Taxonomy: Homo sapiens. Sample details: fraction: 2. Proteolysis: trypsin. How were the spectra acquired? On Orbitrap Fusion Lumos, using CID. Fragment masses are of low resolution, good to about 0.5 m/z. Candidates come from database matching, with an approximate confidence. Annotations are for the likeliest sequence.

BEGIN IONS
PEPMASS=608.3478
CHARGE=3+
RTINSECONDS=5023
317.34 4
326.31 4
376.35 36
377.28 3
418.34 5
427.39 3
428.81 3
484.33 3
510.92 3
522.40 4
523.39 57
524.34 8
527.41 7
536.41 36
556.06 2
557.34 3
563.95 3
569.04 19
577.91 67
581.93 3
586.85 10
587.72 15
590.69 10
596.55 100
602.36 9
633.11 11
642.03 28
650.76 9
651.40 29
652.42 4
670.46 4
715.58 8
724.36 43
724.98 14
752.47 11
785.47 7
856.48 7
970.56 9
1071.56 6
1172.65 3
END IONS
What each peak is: 376.35 (y1 +K(tmt)); 523.39 (y2 +F); 651.40 (y3 +Q); 326.31 (y3++); 752.47 (y4 +T); 427.39 (y5++ +T); 484.33 (y6++ +N); 557.34 (b3 +(tmt)-EVV); 670.46 (b4 +L); 785.47 (b5 +D); 856.48 (b6 +A); 428.81 (b6++); 970.56 (b7 +N); 1071.56 (b8 +T); 536.41 (b8++); 1172.65 (b9 +T); 586.85 (b9++); 650.76 (b10++ +Q); 724.36 (b11++ +F); 510.92 (y7-H2O++); 527.41 (b8-H2O++); 642.03 (b10-H2O++); 715.58 (b11-H2O++); 602.36 (prec-H2O+++); 377.28 (y1 isotope); 524.34 (y2 isotope)
Proposed sequence: (tmt)-EVVLDANTTQFK(tmt)
Estimated confidence: very strong
Formula: C76[13C]8H137N17[15N]2O25 | Precursor error: -1.4 ppm | Intensity explained: 57% | Cleavages seen: 9 of 11 | Neutral mass: 1822.022 Da